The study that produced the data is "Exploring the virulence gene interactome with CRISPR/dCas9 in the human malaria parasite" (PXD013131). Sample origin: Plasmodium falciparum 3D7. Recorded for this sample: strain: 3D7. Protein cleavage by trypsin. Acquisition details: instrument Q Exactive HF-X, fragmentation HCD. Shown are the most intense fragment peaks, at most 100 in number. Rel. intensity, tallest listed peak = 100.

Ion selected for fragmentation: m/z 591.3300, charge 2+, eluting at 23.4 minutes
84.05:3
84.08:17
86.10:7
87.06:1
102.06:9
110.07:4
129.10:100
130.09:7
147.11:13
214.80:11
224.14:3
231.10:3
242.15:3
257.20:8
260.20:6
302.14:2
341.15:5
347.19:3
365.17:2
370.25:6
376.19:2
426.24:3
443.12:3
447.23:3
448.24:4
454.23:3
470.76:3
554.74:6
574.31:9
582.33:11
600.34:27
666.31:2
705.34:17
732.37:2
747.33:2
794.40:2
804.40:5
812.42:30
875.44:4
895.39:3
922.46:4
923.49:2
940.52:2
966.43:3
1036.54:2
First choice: [Acetyl]-AKKPDPNEIK
How sure: 0.99
Modified residues: acetylation on the N-terminus | Formula: C52H88N14O17 | Intensity explained: 71% | Bonds covered: 5 of 9 | Source protein: 60S ribosomal protein L12, putative (PF3D7_0517000, Q8I3T8) | Protein positions: 2-11 | Species: Plasmodium falciparum | Observed mass: 1180.645 Da
Marked peaks:
84.05 → imm. E-H2O
84.08 → imm. K-NH3
86.10 → imm. L/I
102.06 → imm. E
129.10 → y1-H2O
130.09 → y1-NH3
147.11 → y1
224.14 → b2-H2O
242.15 → b2
260.20 → y2
341.15 → int PNE
370.25 → b3
454.23 → int PNEI
470.76 → y8^2
582.33 → b5
600.34 → y5
666.31 → int PDPNEI
794.40 → y7-H2O
812.42 → y7
923.49 → y8-NH3
940.52 → y8